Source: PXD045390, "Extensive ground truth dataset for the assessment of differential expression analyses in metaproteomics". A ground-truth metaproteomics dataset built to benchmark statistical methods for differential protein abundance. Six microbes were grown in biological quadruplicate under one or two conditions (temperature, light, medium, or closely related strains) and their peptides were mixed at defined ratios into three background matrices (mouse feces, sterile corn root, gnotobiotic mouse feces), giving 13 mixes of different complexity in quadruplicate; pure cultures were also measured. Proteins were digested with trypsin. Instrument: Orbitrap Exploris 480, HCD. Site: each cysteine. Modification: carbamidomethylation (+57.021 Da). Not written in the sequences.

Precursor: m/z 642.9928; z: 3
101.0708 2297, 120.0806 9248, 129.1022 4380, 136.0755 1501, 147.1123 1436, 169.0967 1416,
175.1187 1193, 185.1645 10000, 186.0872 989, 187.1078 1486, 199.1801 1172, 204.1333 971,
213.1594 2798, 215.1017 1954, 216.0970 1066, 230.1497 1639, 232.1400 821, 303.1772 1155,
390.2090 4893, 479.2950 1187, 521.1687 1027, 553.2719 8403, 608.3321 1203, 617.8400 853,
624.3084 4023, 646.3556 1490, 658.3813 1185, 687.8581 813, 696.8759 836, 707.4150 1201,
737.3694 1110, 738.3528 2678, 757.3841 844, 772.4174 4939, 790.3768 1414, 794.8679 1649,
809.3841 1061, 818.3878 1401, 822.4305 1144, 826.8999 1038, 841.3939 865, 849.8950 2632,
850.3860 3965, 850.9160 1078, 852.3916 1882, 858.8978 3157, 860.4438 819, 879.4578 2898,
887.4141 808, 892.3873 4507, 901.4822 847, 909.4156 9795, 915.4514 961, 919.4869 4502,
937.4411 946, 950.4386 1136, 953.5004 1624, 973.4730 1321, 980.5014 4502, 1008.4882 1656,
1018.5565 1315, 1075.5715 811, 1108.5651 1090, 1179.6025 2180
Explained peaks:
120.0806	imm F
136.0755	imm Y
175.1187	y1
186.0872	int(NA)
216.0970	int(SAG)
230.1497	b2
232.1400	y2
303.1772	y3
390.2090	y4
553.2719	y5
624.3084	y6
658.3813	b6
687.8581	b13(2+)
738.3528	y7
772.4174	b7
852.3916	y8
892.3873	y9-NH3
901.4822	b8-H2O
909.4156	y9
919.4869	b8
1008.4882	y10
1018.5565	b9
1075.5715	b10
Sequence: TKIDSINFVGNNAYSAGR, almost certain
PTMs: none; Precursor error: -1.5 ppm; Matched intensity: 48%; Bonds covered: 13 of 17; Neutral mass: 1925.957 Da; Order taken from the database: T1-K2, I3-I6
Looks chimeric with: VIQDFM[Oxidation]AQTGDVEFGKK [z=3] - y1 147.1123, b2 213.1594, y4 479.2950, y7 822.4305, y8 879.4578, y9 980.5014, y10 1108.5651, y11 1179.6025